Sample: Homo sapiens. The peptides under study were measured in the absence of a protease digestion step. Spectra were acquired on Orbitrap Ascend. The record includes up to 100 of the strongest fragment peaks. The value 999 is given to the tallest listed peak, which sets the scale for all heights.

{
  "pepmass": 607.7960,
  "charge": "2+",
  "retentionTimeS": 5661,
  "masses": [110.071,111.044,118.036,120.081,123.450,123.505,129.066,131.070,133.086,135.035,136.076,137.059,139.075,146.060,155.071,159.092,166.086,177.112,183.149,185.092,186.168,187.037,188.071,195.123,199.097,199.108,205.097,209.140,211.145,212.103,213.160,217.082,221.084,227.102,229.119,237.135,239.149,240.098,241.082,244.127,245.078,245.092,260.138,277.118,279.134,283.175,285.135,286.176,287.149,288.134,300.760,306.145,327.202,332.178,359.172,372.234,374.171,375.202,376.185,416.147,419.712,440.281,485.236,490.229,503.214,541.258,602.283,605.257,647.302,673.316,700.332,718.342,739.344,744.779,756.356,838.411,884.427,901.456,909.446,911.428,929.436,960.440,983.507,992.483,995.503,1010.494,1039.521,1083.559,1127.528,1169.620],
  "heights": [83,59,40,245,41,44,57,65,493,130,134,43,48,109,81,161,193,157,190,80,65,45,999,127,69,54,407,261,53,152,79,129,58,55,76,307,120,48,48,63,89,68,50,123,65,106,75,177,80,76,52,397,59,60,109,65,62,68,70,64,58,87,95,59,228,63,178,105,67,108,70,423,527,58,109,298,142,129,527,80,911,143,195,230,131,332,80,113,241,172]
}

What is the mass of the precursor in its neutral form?
That works out to 1213.577 Da: (m/z − 1.00728) × 2.

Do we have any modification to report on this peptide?
No, none to report.

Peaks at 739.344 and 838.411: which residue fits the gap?
Spacing 99.067 -> valine (V), residue mass 99.068.

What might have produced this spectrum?
HVPEFEVATW
Reliability: 99%

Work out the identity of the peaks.
205.097: y1; 306.145: y2; 237.135: b2; 739.344: b6; 838.411: b7; 419.712: b7^2+; 909.446: b8; 1010.494: b9; 288.134: y2-H2O; 359.172: y3-H2O; 960.440: y8-H2O; 992.483: b9-H2O; 209.140: a2; 374.171: int. PEF; 376.185: int. FEV; 503.214: int. PEFE; 602.283: int. PEFEV; 673.316: int. PEFEVA; 110.071: Imm-H; 120.081: Imm-F; 159.092: Imm-W

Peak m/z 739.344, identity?
Peak m/z 739.344 -> b6: the first 6 residues (HVPEFE), charge 1+.

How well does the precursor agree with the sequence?
The calculated value is m/z 607.7957, and the resulting error is +0.6 ppm.